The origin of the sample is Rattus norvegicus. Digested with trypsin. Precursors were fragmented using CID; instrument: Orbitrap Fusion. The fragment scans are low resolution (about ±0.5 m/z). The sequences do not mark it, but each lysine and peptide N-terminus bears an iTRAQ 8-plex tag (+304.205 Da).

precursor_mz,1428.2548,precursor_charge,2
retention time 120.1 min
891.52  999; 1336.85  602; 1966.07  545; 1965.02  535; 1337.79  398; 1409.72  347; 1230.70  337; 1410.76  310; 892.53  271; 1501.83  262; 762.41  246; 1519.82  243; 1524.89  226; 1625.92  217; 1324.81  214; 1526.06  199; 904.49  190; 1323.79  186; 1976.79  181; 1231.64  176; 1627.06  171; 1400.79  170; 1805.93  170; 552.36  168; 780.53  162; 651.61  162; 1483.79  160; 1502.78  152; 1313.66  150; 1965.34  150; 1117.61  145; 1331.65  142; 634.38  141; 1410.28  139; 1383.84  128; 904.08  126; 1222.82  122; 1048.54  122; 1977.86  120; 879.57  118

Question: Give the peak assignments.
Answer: 552.36: y2 +TK | 651.61: y3 +V | 780.53: y4 +E | 879.57: y5 +V | 1336.85: y9 | 1524.89: y11 +ST | 1625.92: y12 +T | 1965.02: y15 +PEL | 634.38: b3 +AEE | 762.41: b4 +Q | 891.52: b5 +E | 1117.61: b7 +PE | 1230.70: b8 +L | 1331.65: b9 +T | 1519.82: b11 +ST | 1976.79: b15 | 1222.82: y8-NH3 | 1313.66: b9-H2O | 1400.79: b10-H2O | 1501.83: b11-H2O | 892.53: b5 13C | 1231.64: b8 13C | 1337.79: y9 13C | 1526.06: y11 13C | 1627.06: y12 13C | 1977.86: b15 13C

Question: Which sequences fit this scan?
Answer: AEEQEPELTSTPNFVVEVTK
Reliability: firm, 99%

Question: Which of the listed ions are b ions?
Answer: b3, b4, b5, b7, b8, b9, b11 and b15.

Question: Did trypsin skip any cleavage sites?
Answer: No missed sites.